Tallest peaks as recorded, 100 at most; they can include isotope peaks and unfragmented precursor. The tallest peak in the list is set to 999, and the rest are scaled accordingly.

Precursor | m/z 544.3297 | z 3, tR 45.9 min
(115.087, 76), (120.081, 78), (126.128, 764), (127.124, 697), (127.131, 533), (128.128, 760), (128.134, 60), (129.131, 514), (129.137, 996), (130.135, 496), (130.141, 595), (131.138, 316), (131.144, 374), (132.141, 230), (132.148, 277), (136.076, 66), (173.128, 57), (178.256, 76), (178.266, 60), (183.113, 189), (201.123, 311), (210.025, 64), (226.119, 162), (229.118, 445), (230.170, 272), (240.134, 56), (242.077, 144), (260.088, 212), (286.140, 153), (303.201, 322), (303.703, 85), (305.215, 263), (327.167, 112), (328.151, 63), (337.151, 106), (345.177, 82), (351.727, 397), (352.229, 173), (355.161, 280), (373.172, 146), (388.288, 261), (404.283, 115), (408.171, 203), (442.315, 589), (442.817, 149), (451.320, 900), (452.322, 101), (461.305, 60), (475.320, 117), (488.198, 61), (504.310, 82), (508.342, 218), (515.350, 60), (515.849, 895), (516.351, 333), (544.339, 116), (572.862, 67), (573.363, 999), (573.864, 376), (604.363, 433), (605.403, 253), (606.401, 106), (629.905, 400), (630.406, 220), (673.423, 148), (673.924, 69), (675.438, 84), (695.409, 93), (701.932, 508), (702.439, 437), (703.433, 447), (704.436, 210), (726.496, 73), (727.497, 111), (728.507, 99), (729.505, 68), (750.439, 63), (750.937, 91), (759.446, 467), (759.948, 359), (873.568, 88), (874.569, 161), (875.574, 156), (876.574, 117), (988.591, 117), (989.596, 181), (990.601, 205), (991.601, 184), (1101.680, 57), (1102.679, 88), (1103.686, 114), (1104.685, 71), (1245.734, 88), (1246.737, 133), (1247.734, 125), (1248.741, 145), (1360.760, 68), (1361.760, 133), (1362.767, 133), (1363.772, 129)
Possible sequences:
* IDGSLDFK(tmtpro)K(tmtpro) (confident, 99%)
From protein: Fibrinogen gamma chain (Fgg, Q8VCM7); Protein positions: 223-231; Organism: Mus musculus
Peak identities:
imm(F)	120.081
reporter ion	126.128
reporter ion	127.124
reporter ion	127.131
reporter ion	128.128
reporter ion	128.134
reporter ion	129.131
reporter ion	129.137
reporter ion	130.135
reporter ion	130.141
reporter ion	131.138
reporter ion	131.144
reporter ion	132.141
reporter ion	132.148
a2	201.123
b2	229.118
internal DGS-18	242.077
internal DGS	260.088
b3	286.140
cleaved tag	305.215
a4	345.177
b4-18	355.161
b4	373.172
y2(2+)	442.315
y2(2+) 13C	442.817
y1	451.320
y1 13C	452.322
y3(2+)	515.849
y3(2+) 13C	516.351
y4(2+)	573.363
y4(2+) 13C	573.864
y5(2+)	629.905
y5(2+) 13C	630.406
y6(2+)	673.423
y6(2+) 13C	673.924
internal DFK(tmtpro)	695.409
y7(2+)	701.932
y7(2+) 13C	702.439
y8-18(2+)	750.439
y8-17(2+)	750.937
y8(2+)	759.446
y8(2+) 13C	759.948

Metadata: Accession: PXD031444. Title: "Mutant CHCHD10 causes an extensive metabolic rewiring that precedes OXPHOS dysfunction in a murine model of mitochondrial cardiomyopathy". Origin (species): Mus musculus. Experimental condition: material: heart. Digested with trypsin. Spectra were acquired by HCD fragmentation; the instrument was Orbitrap Fusion Lumos.